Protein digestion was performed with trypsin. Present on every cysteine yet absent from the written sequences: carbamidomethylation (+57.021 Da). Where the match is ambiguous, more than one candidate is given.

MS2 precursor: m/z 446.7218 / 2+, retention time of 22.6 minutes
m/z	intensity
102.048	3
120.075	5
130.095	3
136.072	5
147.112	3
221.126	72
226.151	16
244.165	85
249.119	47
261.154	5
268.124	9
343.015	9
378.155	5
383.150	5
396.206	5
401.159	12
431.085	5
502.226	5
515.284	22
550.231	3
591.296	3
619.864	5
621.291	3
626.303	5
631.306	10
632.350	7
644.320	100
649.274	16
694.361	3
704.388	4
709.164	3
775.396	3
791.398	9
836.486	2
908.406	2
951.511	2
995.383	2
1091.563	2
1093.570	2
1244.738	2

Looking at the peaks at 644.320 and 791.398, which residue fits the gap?
Difference 147.078, in line with phenylalanine (F) (residue mass 147.068).

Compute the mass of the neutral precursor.
891.429 Da [(m/z − 1.00728) × 2].

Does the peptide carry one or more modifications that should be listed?
No modification to report.

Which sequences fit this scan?
TFEGVDPK, secure

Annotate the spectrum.
y1 = 147.11, a2 = 221.13, y2-H2O = 226.15, y2 = 244.17, b2 = 249.12, b3 = 378.16, y7++ = 396.21, internal EGVD = 401.16, y5 = 515.28, a6 = 621.29, y6-H2O = 626.30, y6 = 644.32, b6 = 649.27, y7 = 791.40

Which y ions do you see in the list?
y1, y2, y5, y6 and y7.

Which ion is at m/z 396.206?
You are looking at y7++ at m/z 396.206, which corresponds to the last 7 residues (FEGVDPK), charge 2+.

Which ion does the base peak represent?
m/z 644.320 is y6: the last 6 residues (EGVDPK), charge 1+.

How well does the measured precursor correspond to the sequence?
Theoretical m/z = 446.7242, thus error = -5.3 ppm.